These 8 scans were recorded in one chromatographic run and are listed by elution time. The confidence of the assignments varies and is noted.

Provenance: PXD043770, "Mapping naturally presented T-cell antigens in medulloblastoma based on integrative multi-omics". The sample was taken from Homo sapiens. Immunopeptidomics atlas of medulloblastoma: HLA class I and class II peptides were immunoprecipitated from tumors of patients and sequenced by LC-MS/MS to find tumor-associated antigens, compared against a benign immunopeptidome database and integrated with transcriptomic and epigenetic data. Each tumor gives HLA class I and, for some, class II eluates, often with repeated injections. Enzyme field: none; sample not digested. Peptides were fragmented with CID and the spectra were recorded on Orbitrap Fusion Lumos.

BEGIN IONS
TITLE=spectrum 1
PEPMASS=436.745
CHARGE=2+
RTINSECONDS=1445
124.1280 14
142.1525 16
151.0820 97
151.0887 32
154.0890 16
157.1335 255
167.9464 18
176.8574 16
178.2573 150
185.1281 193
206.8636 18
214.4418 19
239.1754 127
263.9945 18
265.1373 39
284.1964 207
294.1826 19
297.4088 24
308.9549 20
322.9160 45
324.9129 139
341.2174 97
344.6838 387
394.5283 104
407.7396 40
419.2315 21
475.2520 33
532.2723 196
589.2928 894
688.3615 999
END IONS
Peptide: not identified

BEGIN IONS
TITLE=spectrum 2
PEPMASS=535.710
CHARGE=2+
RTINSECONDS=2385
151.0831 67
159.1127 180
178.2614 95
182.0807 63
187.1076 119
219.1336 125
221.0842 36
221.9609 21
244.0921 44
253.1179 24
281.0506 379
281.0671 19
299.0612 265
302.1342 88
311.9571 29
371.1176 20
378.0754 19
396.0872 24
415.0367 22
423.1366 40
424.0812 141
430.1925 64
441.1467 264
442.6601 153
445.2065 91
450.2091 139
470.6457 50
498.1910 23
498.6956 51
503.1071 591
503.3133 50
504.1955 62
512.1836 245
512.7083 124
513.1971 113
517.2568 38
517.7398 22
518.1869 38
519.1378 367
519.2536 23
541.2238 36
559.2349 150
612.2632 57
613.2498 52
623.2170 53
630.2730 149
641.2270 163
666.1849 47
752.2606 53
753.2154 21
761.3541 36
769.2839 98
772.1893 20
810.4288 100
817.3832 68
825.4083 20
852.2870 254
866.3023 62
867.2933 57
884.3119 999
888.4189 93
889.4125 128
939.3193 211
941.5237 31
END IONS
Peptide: unassigned

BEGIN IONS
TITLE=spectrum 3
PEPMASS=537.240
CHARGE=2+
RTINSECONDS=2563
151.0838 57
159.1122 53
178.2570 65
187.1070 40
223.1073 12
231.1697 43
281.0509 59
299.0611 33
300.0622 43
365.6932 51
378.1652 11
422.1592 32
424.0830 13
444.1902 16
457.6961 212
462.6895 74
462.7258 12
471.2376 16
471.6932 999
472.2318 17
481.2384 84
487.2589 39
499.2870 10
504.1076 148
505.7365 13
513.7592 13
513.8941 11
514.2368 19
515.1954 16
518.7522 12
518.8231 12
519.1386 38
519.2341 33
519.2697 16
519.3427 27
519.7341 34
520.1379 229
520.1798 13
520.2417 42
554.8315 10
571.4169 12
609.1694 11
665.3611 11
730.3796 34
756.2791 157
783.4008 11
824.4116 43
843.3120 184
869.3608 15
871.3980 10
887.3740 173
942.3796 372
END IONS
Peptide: not identified

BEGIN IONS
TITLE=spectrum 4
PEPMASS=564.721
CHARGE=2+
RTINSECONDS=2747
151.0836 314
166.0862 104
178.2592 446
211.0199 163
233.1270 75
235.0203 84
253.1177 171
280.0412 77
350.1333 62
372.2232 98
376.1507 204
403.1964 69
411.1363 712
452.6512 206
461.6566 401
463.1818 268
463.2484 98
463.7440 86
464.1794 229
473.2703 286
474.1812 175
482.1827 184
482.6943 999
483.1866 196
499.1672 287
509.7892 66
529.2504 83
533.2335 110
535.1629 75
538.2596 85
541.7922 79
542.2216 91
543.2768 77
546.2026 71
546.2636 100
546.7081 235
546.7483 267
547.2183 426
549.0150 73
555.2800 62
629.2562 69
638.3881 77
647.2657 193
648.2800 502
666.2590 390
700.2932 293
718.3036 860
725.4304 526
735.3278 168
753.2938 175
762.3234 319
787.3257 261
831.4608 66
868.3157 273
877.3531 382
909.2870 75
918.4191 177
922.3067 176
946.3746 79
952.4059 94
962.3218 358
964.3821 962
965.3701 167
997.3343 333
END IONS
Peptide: none found

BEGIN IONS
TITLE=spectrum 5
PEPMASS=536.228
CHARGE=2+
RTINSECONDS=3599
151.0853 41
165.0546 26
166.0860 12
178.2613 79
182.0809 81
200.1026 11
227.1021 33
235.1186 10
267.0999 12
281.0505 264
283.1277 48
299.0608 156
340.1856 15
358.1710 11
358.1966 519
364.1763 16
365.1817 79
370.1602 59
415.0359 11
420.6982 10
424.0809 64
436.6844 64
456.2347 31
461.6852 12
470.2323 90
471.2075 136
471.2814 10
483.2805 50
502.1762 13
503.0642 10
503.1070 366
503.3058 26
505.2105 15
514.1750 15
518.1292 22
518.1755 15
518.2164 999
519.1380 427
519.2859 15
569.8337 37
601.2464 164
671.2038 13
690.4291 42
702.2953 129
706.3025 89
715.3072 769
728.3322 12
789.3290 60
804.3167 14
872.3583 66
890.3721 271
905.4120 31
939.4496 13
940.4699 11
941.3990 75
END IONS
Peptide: QDETDLSTY - 50%; else something unlisted - 50%
Ions assigned: y1 at 182.0809, y2 at 283.1277, y3 at 370.1602, b6 at 702.2953, b7 at 789.3290, b8-H2O at 872.3583, b8 at 890.3721

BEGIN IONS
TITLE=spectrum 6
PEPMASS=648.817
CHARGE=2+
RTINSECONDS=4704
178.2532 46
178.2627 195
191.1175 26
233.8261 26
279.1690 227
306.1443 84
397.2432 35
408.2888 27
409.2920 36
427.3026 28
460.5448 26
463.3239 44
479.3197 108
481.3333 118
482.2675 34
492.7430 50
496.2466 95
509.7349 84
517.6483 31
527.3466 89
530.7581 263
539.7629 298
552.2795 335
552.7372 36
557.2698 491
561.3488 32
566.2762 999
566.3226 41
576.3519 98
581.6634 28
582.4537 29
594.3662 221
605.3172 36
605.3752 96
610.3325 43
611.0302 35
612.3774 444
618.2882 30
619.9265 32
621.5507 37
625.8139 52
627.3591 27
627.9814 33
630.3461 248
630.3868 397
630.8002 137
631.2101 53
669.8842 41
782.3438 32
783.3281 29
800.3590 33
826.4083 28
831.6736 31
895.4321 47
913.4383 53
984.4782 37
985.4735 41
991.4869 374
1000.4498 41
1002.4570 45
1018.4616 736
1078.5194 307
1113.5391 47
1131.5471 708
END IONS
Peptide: AFSPDSHYLLF - 90%
Matched intensity: 56%; From protein: Integrin alpha-7 (ITGA7, Q13683)
Ions assigned: a2 at 191.1175, y2 at 279.1690, b3 at 306.1443, y8²⁺ at 496.2466, b9²⁺ at 509.7349, y9-H2O²⁺ at 530.7581, y9²⁺ at 539.7629, b10-H2O²⁺ at 557.2698, b10²⁺ at 566.2762, y8 at 991.4869, b9-H2O at 1000.4498, b9 at 1018.4616, y9 at 1078.5194, b10-H2O at 1113.5391, b10 at 1131.5471

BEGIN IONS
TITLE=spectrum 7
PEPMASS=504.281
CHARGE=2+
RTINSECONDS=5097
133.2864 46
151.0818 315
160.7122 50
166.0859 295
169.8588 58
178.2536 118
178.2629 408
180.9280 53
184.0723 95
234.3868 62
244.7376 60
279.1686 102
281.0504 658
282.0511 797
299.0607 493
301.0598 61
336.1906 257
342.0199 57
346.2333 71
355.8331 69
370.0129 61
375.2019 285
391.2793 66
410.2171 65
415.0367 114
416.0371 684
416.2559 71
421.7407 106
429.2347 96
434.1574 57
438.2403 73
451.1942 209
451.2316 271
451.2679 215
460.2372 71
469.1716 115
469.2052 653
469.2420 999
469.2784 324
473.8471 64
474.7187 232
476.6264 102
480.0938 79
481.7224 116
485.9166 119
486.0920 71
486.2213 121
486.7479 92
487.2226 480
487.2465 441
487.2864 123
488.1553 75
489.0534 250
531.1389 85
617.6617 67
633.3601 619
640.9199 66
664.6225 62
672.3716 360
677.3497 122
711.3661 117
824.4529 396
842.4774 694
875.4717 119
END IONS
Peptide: VFQPSLAVF - 30%; else something unlisted - 70%
Ions assigned: y1 at 166.0859, y3 at 336.1906, b3 at 375.2019, y6 at 633.3601, b6 at 672.3716, b8 at 842.4774

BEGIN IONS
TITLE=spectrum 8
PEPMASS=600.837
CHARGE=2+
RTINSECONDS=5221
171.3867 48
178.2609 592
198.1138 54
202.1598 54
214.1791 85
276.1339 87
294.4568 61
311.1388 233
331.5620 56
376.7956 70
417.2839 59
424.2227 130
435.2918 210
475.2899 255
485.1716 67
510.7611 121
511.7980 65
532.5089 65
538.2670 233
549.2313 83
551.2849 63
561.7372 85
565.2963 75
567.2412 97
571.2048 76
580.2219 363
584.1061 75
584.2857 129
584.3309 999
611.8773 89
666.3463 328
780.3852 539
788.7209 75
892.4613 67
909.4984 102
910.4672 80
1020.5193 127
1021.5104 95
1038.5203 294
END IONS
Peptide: FYLLIQTVGF - 65%; else something unlisted - 35%
Ions assigned: b2 at 311.1388, b3 at 424.2227, y5 at 551.2849